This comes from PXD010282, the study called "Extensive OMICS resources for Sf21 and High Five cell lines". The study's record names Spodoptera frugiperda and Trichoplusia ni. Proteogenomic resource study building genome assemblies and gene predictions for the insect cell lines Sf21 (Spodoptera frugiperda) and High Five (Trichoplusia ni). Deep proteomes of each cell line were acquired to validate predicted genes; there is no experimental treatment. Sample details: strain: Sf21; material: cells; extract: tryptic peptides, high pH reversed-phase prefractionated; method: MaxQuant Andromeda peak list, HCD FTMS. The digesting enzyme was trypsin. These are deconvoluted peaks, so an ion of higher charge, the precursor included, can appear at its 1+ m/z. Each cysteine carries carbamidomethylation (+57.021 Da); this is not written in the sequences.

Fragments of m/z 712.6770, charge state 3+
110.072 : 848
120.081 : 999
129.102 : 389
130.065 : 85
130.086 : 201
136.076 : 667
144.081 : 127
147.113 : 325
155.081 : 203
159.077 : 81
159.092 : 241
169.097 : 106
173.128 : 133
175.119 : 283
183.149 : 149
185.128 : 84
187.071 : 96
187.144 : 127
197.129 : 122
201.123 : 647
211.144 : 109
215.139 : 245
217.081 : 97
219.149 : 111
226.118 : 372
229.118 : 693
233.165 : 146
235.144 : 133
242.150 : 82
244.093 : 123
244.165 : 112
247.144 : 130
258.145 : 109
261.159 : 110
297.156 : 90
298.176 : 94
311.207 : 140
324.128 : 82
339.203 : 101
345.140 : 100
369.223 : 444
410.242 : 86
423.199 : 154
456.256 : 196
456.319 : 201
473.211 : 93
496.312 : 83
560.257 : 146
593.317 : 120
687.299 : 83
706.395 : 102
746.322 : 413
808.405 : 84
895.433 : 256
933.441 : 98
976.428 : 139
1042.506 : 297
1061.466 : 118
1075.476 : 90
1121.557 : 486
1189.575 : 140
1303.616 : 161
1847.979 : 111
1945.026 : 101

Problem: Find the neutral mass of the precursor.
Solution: By the relation M = (m/z − 1.00728) × 3, M is 2135.009 Da.

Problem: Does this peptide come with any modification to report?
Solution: The answer is no.

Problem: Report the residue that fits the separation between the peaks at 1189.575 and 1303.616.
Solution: Between the peaks lies a gap of 114.041, matching asparagine (N), for which the residue mass is 114.043.

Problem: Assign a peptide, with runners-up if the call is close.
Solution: VEITDQFNFFSNTHSPPR, probability 0.99

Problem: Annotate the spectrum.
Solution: {"110.072": "immonium H", "120.081": "immonium F", "175.119": "y1", "201.123": "a2", "229.118": "b2", "345.140": "TDQ internal", "369.223": "y3", "423.199": "THSP internal", "456.256": "y4", "593.317": "y5", "808.405": "y7", "895.433": "y8", "1042.506": "y9", "1189.575": "y10", "1303.616": "y11"}